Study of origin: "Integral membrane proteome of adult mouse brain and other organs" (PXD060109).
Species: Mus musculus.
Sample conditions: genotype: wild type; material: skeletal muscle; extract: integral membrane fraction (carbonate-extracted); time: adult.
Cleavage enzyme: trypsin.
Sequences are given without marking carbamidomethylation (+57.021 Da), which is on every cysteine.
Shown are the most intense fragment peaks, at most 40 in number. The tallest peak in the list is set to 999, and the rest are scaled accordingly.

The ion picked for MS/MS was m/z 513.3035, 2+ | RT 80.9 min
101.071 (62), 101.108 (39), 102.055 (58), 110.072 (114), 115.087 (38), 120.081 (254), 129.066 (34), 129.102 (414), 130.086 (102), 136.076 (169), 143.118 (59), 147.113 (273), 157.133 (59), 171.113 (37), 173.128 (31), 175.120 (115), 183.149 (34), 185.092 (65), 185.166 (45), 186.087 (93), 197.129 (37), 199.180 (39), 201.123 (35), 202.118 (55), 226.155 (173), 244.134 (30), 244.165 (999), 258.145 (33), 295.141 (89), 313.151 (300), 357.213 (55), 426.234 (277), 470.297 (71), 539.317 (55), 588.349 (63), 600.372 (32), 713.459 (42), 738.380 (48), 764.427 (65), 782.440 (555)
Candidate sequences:
1. (+27.99)-VGQLLKDPK | highly likely, 90%
Molecular formula: C46H80N12O14; Monoisotopic mass: 1024.5917 Da; Explained intensity: 73%; Organism: Mus musculus; Measured neutral mass: 1024.592 Da; Order taken from the database: V1-G2, K6-D7
Peak assignments: 101.07 Imm-Q, 101.11 Imm-K, 129.10 y1-18, 130.09 y1-17, 147.11 y1, 185.09 b2, 186.09 int GQ, 226.16 y2-18, 244.17 y2, 295.14 b3-18, 313.15 b3, 357.21 int LKD, 426.23 b4, 470.30 int LLKD, 539.32 b5, 600.37 y5, 713.46 y6, 764.43 b7-18, 782.44 b7